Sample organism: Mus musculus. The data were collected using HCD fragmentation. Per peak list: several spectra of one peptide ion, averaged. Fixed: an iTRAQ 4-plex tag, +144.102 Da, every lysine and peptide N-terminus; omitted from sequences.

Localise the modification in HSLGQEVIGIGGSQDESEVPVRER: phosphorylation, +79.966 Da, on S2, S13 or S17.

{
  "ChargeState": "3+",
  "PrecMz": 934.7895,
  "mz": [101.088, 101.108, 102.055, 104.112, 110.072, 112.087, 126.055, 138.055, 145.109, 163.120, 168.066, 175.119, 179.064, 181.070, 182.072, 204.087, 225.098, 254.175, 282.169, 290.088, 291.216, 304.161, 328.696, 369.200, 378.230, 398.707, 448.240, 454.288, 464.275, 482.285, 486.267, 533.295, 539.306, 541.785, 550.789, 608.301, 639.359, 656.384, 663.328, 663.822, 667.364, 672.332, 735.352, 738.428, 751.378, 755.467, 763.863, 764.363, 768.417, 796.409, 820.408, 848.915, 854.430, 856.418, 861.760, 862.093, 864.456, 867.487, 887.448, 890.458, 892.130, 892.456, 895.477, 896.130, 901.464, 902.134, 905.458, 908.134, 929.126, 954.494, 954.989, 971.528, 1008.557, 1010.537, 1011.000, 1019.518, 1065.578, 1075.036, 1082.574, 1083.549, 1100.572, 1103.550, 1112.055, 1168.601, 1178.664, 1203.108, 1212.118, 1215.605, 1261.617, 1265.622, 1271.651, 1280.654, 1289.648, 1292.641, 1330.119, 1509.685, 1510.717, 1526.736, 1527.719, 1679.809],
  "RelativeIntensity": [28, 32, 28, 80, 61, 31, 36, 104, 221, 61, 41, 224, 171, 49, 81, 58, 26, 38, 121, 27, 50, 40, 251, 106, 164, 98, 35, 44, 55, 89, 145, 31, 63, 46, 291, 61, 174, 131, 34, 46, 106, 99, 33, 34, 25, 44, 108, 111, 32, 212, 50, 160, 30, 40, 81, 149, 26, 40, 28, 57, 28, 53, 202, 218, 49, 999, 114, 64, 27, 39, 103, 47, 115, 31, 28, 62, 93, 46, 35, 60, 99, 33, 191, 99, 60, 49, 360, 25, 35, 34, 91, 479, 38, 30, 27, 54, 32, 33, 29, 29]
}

S13 accounts for y8 2+ at 486.267, y9 2+ at 550.789 and y9 at 1100.572, which S17 cannot do. Fits S13, not S2: b6 at 796.409, b7 at 895.477 and b8 at 1008.557. HSLGQEVIGIGGS(ph)QDESEVPVRER, modified at S13.

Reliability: confident, 99%
What each peak is:
precursor-H3PO4 3+ 902.134
y23-H3PO4 2+ 1212.118
y9 2+ 550.789
y5 2+ 328.696
y1 175.119
whole tag 145.109
b6 796.409
b7 895.477
y21-H3PO4 2+ 1112.055
y5-NH3 639.359
y6 2+ 378.230
y16-H3PO4 2+ 848.915
y8 2+ 486.267
y5 656.384
b1 282.169
b8 1008.557
y17-H3PO4 2+ 905.458
y14-H3PO4 2+ M+1 764.363
y14-H3PO4 2+ 763.863
b2 369.200
b5 667.364
y18-H3PO4 2+ 954.989
y22-H3PO4 2+ 1168.601
y9 1100.572
y11 2+ 672.332
b6 2+ 398.707
b9 1065.578
b3 482.285
b4 539.306
y19-H3PO4 2+ 1019.518
H immonium 110.072
y10 2+ 608.301
y9-NH3 1083.549
b10 1178.664
b3-H2O 464.275
y15-H3PO4 2+ 820.408
y8 971.528
y11-NH3 2+ 663.822
y9-H2O 2+ 541.785
a3 454.288
y2 304.161
a7 867.487
y8-NH3 954.494
a1 254.175
b7 2+ 448.240
y11-H2O 2+ 663.328
y6-NH3 738.428
y13-H3PO4 2+ 735.352
a6 768.417
b9 2+ 533.295
R-NH3 immonium 112.087
E immonium 102.055
y10 1215.605